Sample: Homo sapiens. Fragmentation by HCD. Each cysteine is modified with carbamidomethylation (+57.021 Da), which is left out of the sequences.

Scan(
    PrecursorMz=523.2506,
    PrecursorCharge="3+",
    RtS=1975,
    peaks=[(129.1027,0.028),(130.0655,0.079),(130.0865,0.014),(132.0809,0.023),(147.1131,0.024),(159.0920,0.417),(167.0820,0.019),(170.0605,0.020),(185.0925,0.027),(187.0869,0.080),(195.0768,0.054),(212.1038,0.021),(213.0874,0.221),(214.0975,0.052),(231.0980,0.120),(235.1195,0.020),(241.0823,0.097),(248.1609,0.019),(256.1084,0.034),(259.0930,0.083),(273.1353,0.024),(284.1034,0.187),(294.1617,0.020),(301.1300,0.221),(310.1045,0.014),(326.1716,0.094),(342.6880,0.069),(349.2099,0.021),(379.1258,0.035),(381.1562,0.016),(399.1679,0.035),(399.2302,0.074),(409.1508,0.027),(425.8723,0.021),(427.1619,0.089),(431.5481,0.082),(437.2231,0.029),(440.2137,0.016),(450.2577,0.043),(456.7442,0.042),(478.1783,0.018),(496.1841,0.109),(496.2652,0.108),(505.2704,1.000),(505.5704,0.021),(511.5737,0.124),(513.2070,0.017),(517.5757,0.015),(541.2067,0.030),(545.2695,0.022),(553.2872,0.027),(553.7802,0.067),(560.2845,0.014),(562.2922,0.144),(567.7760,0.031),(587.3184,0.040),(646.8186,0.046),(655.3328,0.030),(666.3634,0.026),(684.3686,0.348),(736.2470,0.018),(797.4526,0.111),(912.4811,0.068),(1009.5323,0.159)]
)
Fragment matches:
ion	m/z
y1-H2O	129.1027
y1-NH3	130.0865
y1	147.1131
Imm-W	159.0920
internal-PD-CO	185.0925
internal-NP	212.1038
internal-PD	213.0874
a2	231.0980
internal-PH	235.1195
b2-H2O	241.0823
y2	248.1609
b2	259.0930
internal-WN-CO	273.1353
y5^2	294.1617
internal-WN	301.1300
internal-PDL	326.1716
y6^2	342.6880
y3	349.2099
y7^2	399.2302
b3-H2O	427.1619
y11^3	437.2231
internal-NPDL	440.2137
y4	450.2577
y8^2	456.7442
y9-H2O^2	496.2652
y9^2	505.2704
internal-WNPD	513.2070
parent-NH3^3	517.5757
b4-H2O	541.2067
y10-H2O^2	553.2872
y10-NH3^2	553.7802
internal-PDLPH	560.2845
y10^2	562.2922
y5	587.3184
y11-NH3^2	646.8186
y11^2	655.3328
y6-H2O	666.3634
y6	684.3686
y7	797.4526
y8	912.4811
y9	1009.5323
Proposed peptides:
1. EEWNPDLPHTTTK - secure, 99%
Mods: none | Monoisotopic mass: 1566.7314 Da | Precursor error: -0.9 ppm | Share of listed intensity explained: 78% | Bond coverage: 11 of 12 | From protein: Protein kinase C and casein kinase substrate in neurons protein 1 (PACSIN1, Q9BY11) | Residues: 303-315 | Taxon: Homo sapiens